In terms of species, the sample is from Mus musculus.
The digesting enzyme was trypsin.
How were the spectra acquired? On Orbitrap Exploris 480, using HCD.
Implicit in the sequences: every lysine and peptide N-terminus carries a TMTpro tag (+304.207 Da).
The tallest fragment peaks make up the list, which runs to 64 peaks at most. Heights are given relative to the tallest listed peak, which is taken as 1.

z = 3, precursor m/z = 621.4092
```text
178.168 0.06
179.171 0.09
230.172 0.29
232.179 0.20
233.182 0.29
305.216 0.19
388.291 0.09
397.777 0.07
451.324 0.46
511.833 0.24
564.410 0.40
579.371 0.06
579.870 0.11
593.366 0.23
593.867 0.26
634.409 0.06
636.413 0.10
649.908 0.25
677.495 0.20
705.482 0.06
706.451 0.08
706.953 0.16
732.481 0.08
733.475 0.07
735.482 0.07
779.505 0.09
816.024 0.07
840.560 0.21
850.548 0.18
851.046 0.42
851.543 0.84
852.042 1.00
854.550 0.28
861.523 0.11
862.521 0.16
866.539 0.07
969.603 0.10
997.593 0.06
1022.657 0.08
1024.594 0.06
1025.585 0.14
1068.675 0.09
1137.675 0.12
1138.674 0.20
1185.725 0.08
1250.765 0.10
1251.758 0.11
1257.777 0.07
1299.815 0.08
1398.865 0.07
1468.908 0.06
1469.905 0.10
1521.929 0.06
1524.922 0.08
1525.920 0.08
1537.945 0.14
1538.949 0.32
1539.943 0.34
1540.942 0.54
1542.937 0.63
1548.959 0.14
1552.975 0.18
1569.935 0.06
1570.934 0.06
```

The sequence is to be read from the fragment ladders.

Precursor record: m/z 621.4092 | charge 3+ | neutral mass 1861.206 Da.

With water plus a proton (19.018) as the starting point, the y ladder from the C-terminus reads:
y1 451.324: +432.306 = K(+304.21)
y2 564.410: +113.086 = L/I
y3 677.495: +113.085 = L/I
y4 840.560: +163.065 = Y
y5 969.603: +129.043 = E
y6 1068.675: +99.072 = V
Delta (MH+ - last y): 793.54 = a mass that would fit G + K(+304.21), after taking off the terminal +304.21

For the b series, read from the N-terminus and start from a proton (1.007):
b 1022.657: +1021.650 = unidentified residues
b 1185.725: +163.068 = Y
From the last b ion up to MH+ less water: 658.48 = unidentified residues

So far the sequence reads <793.54>VEYLLK, with masses in place of the unread parts. L stands for leucine or isoleucine, which have the same mass.

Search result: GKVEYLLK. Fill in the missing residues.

793.54 Da is (tmtpro)-GK(tmtpro), whose residues add up to 793.531.
Calculated mass 1861.186 Da; observed 1861.206 Da.

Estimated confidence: very strong
Peak annotations:
tag ion	305.22
b2^2+	397.78
y1	451.32
b4^2+	511.83
y2	564.41
b5^2+	593.37
b5^2+ 13C	593.87
b6^2+	649.91
y3	677.50
b7^2+	706.45
y4	840.56
y5	969.60
b4	1022.66
y6	1068.68
b5	1185.73